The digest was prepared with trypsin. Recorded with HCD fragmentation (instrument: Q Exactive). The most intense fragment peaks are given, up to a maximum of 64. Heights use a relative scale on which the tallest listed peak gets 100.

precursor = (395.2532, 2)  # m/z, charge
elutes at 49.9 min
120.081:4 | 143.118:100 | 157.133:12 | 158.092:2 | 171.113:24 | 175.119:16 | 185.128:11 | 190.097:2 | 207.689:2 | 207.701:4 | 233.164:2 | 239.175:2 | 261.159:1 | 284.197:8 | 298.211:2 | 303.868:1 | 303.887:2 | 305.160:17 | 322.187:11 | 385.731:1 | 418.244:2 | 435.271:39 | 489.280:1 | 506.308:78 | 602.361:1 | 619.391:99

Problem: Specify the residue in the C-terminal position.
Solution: Arginine (R).

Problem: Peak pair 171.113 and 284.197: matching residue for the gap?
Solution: Peak-to-peak difference 113.084; matches leucine or isoleucine (L/I), residue mass 113.084.

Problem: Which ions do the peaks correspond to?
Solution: y1 +R (175.119); y2 +F (322.187); y3 +I (435.271); y4 +A (506.308); y5 +L (619.391); b2 +GI (171.113); b3 +L (284.197); y1-NH3 (158.092); y2-NH3 (305.160); y3-NH3 (418.244); y4-NH3 (489.280); y5-NH3 (602.361); a2 (143.118); internal LA-CO (157.133); internal LA (185.128); internal IF-CO (233.164); internal IF (261.159); internal ILA (298.211); imm F (120.081)

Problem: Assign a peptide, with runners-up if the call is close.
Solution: GILAIFR
Estimated confidence: 99%
Next best: none

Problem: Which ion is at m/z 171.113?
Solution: The peak at m/z 171.113 is b2: the first 2 residues (GI), charge 1+.

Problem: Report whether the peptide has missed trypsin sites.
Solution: It has none.